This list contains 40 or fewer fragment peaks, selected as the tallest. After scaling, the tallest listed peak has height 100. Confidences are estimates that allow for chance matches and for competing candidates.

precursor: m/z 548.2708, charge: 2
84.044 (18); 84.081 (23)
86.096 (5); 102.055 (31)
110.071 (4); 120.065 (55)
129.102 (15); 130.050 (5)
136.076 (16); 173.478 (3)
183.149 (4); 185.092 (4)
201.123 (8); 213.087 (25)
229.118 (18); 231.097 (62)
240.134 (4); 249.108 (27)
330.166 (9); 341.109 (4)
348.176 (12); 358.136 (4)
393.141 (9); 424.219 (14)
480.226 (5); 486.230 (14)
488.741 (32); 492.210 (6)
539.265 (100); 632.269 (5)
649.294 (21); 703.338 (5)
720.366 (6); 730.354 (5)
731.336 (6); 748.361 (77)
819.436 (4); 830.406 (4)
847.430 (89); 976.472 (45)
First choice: KQNDYVVET, probability 0.99
Mods: none; Chemical formula: C47H74N12O18; Precursor mass error: +2.4 ppm; Cleavages seen: 5 of 8; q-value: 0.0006; Order not shown by the fragments: K1-D4
Labelled peaks: 84.044: imm. E-H2O | 84.081: imm. K-NH3 | 102.055: y1-H2O+ | 120.065: y1+ | 136.076: imm. Y | 201.123: internal-VE-CO | 229.118: internal-VE | 231.097: y2-H2O+ | 240.134: b2-NH3+ | 249.108: y2+ | 330.166: y3-H2O+ | 348.176: y3+ | 358.136: internal-QND | 393.141: internal-NDY | 424.219: b7++ | 480.226: b8-NH3++ | 486.230: b4+ | 488.741: b8++ | 492.210: internal-NDYV | 539.265: p-H2O++ | 632.269: b5-NH3+ | 649.294: b5+ | 720.366: a6+ | 730.354: b6-H2O+ | 731.336: b6-NH3+ | 748.361: b6+ | 819.436: a7+ | 830.406: b7-NH3+ | 847.430: b7+ | 976.472: b8+

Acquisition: The sample originates from Homo sapiens. The sample: run type: fraction series; strain: SK-N-MC expressing HLA-A*02:01; material: cells; health: Ewing sarcoma; treatment: interferon gamma; dose: 100 IU/mL; time: 24 h; extract: HLA class I peptides (bb7.2 immunoprecipitation); fraction: 1. A protease was not used on the sample before the peptides were measured. Instrument: Orbitrap Fusion (fragmentation by HCD).